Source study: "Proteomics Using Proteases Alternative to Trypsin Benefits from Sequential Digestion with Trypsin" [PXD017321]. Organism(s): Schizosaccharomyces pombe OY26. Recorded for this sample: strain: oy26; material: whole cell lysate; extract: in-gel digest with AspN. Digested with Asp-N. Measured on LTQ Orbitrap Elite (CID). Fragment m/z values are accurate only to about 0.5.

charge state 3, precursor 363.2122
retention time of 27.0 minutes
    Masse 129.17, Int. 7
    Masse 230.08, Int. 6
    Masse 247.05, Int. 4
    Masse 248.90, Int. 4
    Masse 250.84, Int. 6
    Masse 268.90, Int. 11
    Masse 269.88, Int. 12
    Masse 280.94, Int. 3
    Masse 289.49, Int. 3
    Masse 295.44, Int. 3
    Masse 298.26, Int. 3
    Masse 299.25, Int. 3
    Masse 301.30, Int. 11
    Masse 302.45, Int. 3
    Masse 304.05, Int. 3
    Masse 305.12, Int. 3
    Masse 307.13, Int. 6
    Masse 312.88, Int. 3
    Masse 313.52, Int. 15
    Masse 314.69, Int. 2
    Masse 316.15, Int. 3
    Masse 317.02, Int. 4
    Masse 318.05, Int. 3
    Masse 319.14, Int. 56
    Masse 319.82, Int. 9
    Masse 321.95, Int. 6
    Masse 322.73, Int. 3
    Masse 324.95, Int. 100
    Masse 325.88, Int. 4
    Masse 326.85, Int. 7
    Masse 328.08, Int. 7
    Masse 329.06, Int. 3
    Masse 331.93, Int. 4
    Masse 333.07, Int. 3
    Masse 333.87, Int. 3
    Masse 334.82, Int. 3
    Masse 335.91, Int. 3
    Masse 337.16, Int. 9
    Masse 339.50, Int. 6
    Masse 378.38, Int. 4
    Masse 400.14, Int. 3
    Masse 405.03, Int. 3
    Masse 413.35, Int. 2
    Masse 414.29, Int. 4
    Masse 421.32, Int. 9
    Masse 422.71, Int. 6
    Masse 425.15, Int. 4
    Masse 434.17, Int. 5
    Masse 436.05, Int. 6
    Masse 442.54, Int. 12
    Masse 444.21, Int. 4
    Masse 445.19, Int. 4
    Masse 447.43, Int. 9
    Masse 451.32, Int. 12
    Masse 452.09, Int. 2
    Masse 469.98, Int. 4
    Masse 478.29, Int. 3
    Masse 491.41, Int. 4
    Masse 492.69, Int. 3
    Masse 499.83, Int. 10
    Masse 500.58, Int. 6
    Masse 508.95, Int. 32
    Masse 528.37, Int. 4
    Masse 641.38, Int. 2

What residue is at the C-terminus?
A, that is, alanine.

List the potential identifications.
DQRQLKTKA, almost certain

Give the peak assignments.
m/z 301.30: y3-H2O
m/z 319.14: y3
m/z 324.95: y8+++
m/z 400.14: b3
m/z 447.43: y4
m/z 499.83: b8++
m/z 528.37: b4
m/z 641.38: b5

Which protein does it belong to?
Probable eukaryotic translation initiation factor 3 subunit J (SPAC3A12.13c, P87128), residues 143 to 151.

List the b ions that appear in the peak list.
b3, b4, b5 and b8.